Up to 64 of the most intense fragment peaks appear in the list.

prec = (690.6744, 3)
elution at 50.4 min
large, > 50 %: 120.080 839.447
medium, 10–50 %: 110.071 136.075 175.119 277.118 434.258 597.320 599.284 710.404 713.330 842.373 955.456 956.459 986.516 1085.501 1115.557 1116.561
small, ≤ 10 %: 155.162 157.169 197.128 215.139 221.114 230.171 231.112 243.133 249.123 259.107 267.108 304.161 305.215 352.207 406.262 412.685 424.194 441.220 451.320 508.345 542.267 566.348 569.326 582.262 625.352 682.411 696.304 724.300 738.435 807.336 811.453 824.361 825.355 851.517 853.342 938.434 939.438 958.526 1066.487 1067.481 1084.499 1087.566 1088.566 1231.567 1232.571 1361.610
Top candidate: [TMTpro]-EYLEFEIENGTHER (confidence 99%)
Modifications: a TMTpro tag on the N-terminus | Precursor error: -0.6 ppm | Cleavages seen: 13 of 13 | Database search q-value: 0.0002 | Protein: Pre-mRNA-processing factor 39 (PRPF39, Q86UA1) | Taxon: Homo sapiens | Observed mass: 2069.001 Da | Order taken from the database: none
Ions assigned:
ion	m/z
imm F	120.080
b4	839.447
b2	597.320
b3	710.404
y7	842.373
y6	713.330
b1	434.258
y8 13C	956.459
y8	955.456
imm H	110.071
b6 13C	1116.561
y1	175.119
b6	1115.557
y5	599.284
internal-EF	277.118
imm Y	136.075
b5	986.516
y9 13C	1085.501
y7-NH3	825.355
y9	1084.499
internal-EF-CO	249.123
internal-LE-CO	215.139
y7-H2O	824.361
y3	441.220
y2	304.161
a2	569.326
y6-NH3	696.304
a3	682.411
a4	811.453
y9-NH3	1067.481
y10	1231.567
internal-LE	243.133
y4	542.267
y3-NH3	424.194
y9-H2O	1066.487
a1	406.262
b13-H2O++	939.438
y8-NH3	938.434
y7-H2O++	412.685
intact tag	305.215
a6 13C	1088.566
a6	1087.566
y3++	221.114
internal-HE	267.108
internal-EF-H2O	259.107
y5-NH3	582.262

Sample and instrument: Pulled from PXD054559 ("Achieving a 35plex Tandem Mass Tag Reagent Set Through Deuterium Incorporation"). Source species: Homo sapiens. The study extends TMTpro isobaric tagging to a 35-plex set by adding deuterium-containing reporter variants, normalising non-deuterated and deuterated channels as separate sub-plexes joined by a bridge channel. The approach was applied to compare protein expression between human cell lines and to a cysteine chemoproteomics experiment for compounds binding Pin1 cysteine-113. Sample details: material: cells. Digest: trypsin. Fragmentation was done with HCD.